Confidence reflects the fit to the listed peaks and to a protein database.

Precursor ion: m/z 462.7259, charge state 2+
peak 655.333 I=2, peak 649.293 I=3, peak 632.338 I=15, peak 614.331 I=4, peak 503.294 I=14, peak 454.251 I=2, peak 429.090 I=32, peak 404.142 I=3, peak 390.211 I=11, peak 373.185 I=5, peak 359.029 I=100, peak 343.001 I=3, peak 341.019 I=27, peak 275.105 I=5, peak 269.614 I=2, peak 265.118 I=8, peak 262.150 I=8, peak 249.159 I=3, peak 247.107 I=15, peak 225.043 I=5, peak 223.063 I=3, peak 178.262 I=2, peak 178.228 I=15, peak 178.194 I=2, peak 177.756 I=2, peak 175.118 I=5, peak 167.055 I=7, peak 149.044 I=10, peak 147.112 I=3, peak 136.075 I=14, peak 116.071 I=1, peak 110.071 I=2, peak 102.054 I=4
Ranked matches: {"EYELQSR": 0.99}
Backbone bonds with an ion: 5 of 6
Ion assignments:
y1	175.118
y2	262.150
y3	390.211
y4	503.294
y5	632.338
y3-NH3	373.185
y5-H2O	614.331
b2-H2O	275.105
b3-H2O	404.142
a1	102.054
a2	265.118
immonium Y	136.075

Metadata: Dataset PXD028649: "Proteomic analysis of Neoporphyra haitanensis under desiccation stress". The sample was obtained from Pyropia haitanensis. Recorded for this sample: material: thalli; treatment: hydrated (control). Proteins were digested with trypsin. Instrument used: Orbitrap Fusion Lumos. Fragmentation used: HCD.